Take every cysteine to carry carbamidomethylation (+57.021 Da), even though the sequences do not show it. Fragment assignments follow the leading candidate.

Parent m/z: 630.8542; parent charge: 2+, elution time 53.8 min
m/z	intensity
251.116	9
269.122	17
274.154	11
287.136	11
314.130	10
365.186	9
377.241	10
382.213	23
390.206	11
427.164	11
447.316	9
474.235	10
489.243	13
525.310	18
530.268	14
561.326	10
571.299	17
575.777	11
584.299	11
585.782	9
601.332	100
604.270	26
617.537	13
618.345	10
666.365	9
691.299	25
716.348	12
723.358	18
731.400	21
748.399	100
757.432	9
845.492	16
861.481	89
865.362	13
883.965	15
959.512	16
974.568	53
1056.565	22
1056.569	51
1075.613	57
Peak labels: 601.332 [y5+]; 748.399 [y6+]; 861.481 [y7+]; 974.568 [y8+]; 1075.613 [y9+]; 287.136 [b3+]; 757.432 [b7+]; 584.299 [y5-NH3+]; 269.122 [b3-H2O+]; 382.213 [b4-H2O+]
Top candidate: NATLLFPESIR
Confidence: 0.99
Mods: none; Elemental formula: C57H93N15O17; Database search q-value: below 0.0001; Observed mass: 1259.694 Da; Stretches of unproven order: N1-A2, E8-R11

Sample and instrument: The sample was sourced from Homo sapiens. Sample conditions: strain: FreeStyle 293-F; material: cells; treatment: vehicle (DMSO); time: 10 min. The protein sample was treated with trypsin for digestion.